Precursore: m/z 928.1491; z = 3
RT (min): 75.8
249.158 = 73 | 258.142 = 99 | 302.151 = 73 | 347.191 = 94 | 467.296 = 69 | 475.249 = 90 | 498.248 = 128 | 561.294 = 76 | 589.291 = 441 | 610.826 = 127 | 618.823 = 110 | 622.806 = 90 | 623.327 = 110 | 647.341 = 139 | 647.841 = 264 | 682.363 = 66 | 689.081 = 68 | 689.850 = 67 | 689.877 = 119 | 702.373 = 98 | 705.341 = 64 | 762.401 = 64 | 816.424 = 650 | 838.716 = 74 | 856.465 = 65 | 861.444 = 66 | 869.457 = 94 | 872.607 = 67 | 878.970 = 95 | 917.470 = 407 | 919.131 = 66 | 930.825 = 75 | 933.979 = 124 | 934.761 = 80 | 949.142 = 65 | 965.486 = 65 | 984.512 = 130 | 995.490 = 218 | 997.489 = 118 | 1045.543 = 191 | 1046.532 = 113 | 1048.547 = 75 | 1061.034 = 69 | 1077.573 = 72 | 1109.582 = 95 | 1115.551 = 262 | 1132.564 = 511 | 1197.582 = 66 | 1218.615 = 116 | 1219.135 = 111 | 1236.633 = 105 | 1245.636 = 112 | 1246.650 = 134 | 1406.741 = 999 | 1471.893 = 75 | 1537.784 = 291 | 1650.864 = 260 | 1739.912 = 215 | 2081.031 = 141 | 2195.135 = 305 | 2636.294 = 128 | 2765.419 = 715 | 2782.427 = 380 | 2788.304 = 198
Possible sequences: {"KQQGYLNYLQGIMLSQTNINQAEK": 0.99}
PTMs: none
Calculated mass: 2781.4120 Da
Precursor mass error: +4.9 ppm
Share of listed intensity explained: 59%
Cleavages seen: 14 of 23
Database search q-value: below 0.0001
Taxon: Flavobacterium johnsoniae
Observed mass: 2781.425 Da
Peak labels: 347.191 y3, 475.249 y4, 589.291 y5, 702.373 y6, 816.424 y7, 917.470 y8, 1045.543 y9, 1132.564 y10, 1245.636 y11, 623.327 y11 2+, 995.490 b8, 498.248 b8 2+, 1236.633 b10, 618.823 b10 2+, 647.341 b11 2+, 1406.741 b12, 1537.784 b13, 1650.864 b14, 869.457 b15 2+, 2081.031 b18, 1218.615 b21 2+, 2636.294 b23, 258.142 y2-H2O, 1115.551 y10-NH3, 2782.427 p, 302.151 int. GIM, 1246.650 y11 13C

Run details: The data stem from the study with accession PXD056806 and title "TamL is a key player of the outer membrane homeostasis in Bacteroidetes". The sample analysed here came from Flavobacterium johnsoniae. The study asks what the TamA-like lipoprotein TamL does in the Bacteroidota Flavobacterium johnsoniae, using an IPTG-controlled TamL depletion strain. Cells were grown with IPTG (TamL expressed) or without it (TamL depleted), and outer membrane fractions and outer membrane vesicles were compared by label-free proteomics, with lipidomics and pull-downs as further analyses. Recorded for this sample: medium: CYE medium. Protein cleavage by trypsin. The mass spectrometer was timsTOF Pro.